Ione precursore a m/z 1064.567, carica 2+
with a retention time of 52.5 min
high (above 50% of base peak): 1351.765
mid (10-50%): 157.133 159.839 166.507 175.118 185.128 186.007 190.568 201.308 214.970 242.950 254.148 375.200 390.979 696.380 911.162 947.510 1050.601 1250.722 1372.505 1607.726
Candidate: AIEYSNVTTVQIIFNLFR (confidence 90%)
Molecular formula: C99H154N24O28; Calculated mass: 2127.1364 Da; Protein: Aldo/keto reductase (Fjoh_2503, A5FGY2); Order not shown by the fragments: A1-I2, E3-V7, T9-V10, Q11-I13, F14-F17
Peak identities: 157.133 -> a2; 175.118 -> y1; 185.128 -> b2; 375.200 -> int IFN; 696.380 -> y5; 1050.601 -> y8; 1250.722 -> y10; 1351.765 -> y11

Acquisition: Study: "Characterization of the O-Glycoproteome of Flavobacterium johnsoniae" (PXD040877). This sample is of Flavobacterium johnsoniae UW101 origin. Sample details: strain: UW101; material: soluble fraction; extract: SDS-PAGE gel bands, trypsin digest. Digested with trypsin. What were the spectra measured on? Orbitrap Fusion Lumos.